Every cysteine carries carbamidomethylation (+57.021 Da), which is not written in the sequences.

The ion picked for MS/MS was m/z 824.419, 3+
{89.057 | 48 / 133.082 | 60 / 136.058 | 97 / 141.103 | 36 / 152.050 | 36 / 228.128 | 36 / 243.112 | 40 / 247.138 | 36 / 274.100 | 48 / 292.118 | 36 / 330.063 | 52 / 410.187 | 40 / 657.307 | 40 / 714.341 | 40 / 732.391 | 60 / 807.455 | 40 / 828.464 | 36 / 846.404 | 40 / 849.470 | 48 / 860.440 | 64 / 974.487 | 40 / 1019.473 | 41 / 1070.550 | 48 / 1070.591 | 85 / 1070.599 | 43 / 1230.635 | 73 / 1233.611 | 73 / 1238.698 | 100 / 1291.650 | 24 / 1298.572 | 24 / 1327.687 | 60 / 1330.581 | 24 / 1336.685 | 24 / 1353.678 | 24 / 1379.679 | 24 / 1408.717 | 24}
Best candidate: VNQGDSLYQIDPAPLQAELNSAK, probable
PTMs: none
Monoisotopic mass: 2470.2340 Da
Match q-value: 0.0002
Stretches of unproven order: V1-L7, Y8-I10, P12-A13, P14-L15, A17-K23
Explained peaks: {"1238.698": "y12", "1070.591": "y10", "860.440": "y8", "732.391": "y7", "714.341": "b7", "1336.685": "y13-NH3", "1353.678": "y13"}

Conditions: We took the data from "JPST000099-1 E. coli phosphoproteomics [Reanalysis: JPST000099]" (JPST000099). The biological source of the sample is Escherichia coli. Recorded for this sample: extract: phosphopeptide enrichment. Digested with trypsin. Instrument | TripleTOF 5600.